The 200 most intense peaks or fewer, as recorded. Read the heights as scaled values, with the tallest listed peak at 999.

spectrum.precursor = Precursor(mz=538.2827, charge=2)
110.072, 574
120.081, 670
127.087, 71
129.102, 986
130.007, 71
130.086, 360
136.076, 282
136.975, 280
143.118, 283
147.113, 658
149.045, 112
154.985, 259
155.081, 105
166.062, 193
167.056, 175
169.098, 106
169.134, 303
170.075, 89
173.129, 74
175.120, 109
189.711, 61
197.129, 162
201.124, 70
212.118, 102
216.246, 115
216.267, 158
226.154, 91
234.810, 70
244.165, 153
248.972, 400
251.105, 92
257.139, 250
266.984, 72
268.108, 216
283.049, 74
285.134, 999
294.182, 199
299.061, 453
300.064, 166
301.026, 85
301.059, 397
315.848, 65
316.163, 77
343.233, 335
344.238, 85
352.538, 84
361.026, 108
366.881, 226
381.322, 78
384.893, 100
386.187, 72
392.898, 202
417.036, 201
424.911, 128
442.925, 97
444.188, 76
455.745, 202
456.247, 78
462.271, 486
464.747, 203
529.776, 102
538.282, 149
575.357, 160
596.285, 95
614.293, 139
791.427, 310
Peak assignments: immonium H at 110.07, immonium F at 120.08, y1-H2O at 129.10, y1-NH3 at 130.09, y1 at 147.11, int. PA at 169.10, b4++ at 251.11, a2 at 257.14, b2 at 285.13, y2 at 294.18, int. PAF at 316.16, b3 at 386.19, y8-H2O++ at 455.75, y8-H2O++ isotope at 456.25, y4 at 462.27, y8++ at 464.75, parent-NH3++ at 529.78, parent++ at 538.28, y5 at 575.36, b5-H2O at 596.29, b5 at 614.29, y7 at 791.43
First choice: FHTDIPAFK
Reliability: 99%
Mods: none | Formula: C52H74N12O13 | Monoisotopic mass: 1074.5498 Da | Precursor mass error: +0.9 ppm | Share of listed intensity explained: 50% | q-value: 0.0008 | Protein: Uncharacterized protein (H312_00433, A0A059F5D5) | Measured neutral mass: 1074.551 Da

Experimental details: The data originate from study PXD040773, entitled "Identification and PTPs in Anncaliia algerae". organism=Anncaliia algerae. Spores germinated 2 h at 20 °C; polar tubes sonicated and purified by centrifugation; proteins extracted (total SDS/DTT, SDS, or sequential SDS then DTT), trypsin digested; nano-LC C18, Q Exactive HF-X, data-dependent acquisition, Mascot search. The sample: material: purified polar tubes from germinated spores; extract: total extract: 2.5% SDS with 100 mM DTT. The peptides result from digestion with trypsin. Spectra were acquired by HCD fragmentation.